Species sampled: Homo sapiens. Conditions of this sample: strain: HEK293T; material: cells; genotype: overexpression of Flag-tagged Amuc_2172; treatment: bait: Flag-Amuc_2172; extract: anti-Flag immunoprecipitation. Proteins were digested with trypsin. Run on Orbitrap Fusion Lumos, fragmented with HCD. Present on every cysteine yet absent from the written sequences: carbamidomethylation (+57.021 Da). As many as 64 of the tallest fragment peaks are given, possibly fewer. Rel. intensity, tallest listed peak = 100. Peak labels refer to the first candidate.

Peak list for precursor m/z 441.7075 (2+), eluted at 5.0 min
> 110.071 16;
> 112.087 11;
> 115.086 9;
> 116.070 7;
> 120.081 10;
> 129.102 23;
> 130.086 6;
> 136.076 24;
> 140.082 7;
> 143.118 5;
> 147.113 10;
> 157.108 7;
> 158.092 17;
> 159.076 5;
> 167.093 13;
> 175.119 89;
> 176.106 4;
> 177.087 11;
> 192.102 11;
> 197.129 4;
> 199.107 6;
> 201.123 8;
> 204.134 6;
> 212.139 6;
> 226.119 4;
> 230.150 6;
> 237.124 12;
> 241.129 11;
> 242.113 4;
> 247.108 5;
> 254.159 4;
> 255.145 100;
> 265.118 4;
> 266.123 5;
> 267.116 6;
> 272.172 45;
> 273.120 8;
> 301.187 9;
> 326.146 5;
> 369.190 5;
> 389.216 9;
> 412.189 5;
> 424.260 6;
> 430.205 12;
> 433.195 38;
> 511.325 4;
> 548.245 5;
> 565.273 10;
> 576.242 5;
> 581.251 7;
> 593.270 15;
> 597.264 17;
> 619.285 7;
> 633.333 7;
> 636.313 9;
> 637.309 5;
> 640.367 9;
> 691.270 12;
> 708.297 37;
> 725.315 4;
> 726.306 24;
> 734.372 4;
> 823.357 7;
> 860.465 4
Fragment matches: 112.087 -> R-17 immonium; 136.076 -> Y immonium; 157.108 -> y1-18; 158.092 -> y1-17; 175.119 -> y1; 273.120 -> y2-17; 326.146 -> b3-17; 430.205 -> b4; 433.195 -> parent-17^2; 565.273 -> a5; 576.242 -> b5-17; 593.270 -> b5; 597.264 -> y5; 691.270 -> b6-17; 708.297 -> b6; 726.306 -> y6
First choice: REGSYDR
Match confidence: firm
Calculated mass: 881.3991 Da
Precursor error: +1.5 ppm
Share of listed intensity explained: 41%
Bond coverage: 5 of 6
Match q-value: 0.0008
Observed mass: 881.400 Da
Order taken from the database: G3-S4